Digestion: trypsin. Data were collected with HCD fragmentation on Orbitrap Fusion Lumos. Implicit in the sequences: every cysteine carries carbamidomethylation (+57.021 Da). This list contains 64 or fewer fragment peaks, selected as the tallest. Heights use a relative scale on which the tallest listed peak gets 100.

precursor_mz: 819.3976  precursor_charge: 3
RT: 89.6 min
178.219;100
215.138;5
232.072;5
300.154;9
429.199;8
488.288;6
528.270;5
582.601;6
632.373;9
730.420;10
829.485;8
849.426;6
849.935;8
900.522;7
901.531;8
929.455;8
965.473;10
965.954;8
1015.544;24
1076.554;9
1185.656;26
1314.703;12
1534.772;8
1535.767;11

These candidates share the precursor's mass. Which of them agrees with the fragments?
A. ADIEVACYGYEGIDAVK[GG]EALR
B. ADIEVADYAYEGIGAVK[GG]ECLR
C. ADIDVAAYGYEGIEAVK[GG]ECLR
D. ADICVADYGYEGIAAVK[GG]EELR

It's A: ADIEVACYGYEGIDAVK[GG]EALR.

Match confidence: 0.99
Matched peaks: 488.288 [y4], 730.420 [y5], 829.485 [y6], 900.522 [y7], 1015.544 [y8], 1185.656 [y10], 1314.703 [y11], 1534.772 [y13], 849.426 [y14++], 929.455 [y15++], 300.154 [b3], 429.199 [b4], 528.270 [b5], 849.935 [y14++ isotope], 901.531 [y7 isotope], 1535.767 [y13 isotope]